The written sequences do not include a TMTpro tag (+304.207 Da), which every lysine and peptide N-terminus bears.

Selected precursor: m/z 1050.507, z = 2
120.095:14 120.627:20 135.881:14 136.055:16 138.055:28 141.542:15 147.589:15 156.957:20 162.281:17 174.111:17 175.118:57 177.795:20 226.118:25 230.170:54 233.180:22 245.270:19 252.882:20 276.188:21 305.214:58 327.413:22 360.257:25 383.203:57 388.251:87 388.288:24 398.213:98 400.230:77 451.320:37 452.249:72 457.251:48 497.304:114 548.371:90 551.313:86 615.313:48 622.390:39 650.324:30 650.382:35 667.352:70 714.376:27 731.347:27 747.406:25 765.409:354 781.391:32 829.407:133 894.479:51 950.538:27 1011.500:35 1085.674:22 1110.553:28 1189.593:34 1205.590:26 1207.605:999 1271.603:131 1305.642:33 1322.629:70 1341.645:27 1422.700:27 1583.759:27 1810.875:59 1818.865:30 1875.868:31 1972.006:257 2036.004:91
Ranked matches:
1) M[+15.9949]YVDPSEINPSM[+15.9949]PQR - secure, 99%
Source protein: 1-phosphatidylinositol 4,5-bisphosphate phosphodiesterase gamma-2 (Plcg2, Q8CIH5) | Measured neutral mass: 2098.999 Da | Order taken from the database: P5-N9, P10-M12, P13-Q14
Peak labels: 175.12 = y1, 305.21 = tag ion, 383.20 = y3-17, 400.23 = y3, 452.25 = b1, 551.31 = b2-64, 615.31 = b2, 650.38 = b3-64, 667.35 = y6-64, 714.38 = b3, 731.35 = y6, 765.41 = b4-64, 781.39 = y7-64, 829.41 = b4, 894.48 = y8-64, 1110.55 = y10-64, 1207.61 = y11-64, 1271.60 = y11, 1322.63 = y12-64

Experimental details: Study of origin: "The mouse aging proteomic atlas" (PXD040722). The sample was obtained from Mus musculus. Sample details: strain: C57BL/6J; genotype: wild type; mixed in run: ages 6, 15, 24 and 30 months. Proteolysis was carried out with trypsin. Spectra were acquired on Orbitrap Fusion Lumos.